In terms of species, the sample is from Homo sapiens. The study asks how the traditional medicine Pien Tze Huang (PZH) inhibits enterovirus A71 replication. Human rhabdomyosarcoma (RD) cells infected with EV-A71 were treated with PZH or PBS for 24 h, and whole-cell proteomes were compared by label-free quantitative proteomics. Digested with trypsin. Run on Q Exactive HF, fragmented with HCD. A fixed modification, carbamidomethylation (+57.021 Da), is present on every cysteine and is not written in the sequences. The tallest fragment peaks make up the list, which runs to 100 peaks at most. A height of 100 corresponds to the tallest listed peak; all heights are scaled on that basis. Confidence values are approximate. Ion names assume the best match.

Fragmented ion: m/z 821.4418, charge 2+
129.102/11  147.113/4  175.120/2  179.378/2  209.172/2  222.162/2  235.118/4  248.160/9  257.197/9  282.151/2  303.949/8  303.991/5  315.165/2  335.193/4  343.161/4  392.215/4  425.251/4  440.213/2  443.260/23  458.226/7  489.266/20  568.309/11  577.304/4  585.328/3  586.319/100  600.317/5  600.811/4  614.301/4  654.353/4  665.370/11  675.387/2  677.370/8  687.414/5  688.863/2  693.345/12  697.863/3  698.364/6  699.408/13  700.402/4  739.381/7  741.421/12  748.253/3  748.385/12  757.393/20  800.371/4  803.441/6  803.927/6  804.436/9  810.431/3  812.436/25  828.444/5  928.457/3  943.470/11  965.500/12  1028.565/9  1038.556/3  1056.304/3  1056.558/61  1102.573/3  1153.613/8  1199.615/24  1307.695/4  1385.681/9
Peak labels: 147.113 y1; 248.160 y2; 335.193 y3; 392.215 y4; 489.266 y5; 586.319 y6; 699.408 y7; 828.444 y8; 965.500 y9; 1102.573 y10; 1199.615 y11; 600.317 y11^2; 1385.681 y13; 693.345 y13^2; 757.393 y14^2; 257.197 b2; 443.260 b4; 677.370 b6; 943.470 b8; 1056.558 b9; 1153.613 b10; 577.304 b10^2; 1307.695 b12; 654.353 b12^2; 697.863 b13^2; 748.385 b14^2; 129.102 y1-18; 568.309 y6-18; 810.431 y8-18; 425.251 b4-18; 1038.556 b9-18; 688.863 b13-18^2; 739.381 b14-18^2; 1028.565 a9; 812.436 p-18^2; 235.118 int PH; 315.165 int KGE; 343.161 int PGST; 440.213 int PPGST; 614.301 int PHHEL
Best candidate: KKGEPHHELPPGSTK
Estimated probability: 99%
Close rivals: none
Modifications: none
Molecular formula: C72H116N22O22
Theoretical neutral mass: 1640.8635 Da
Share of listed intensity explained: 81%
Bond coverage: 13 of 14
Protein's organism: Homo sapiens
Precursor neutral mass: 1640.869 Da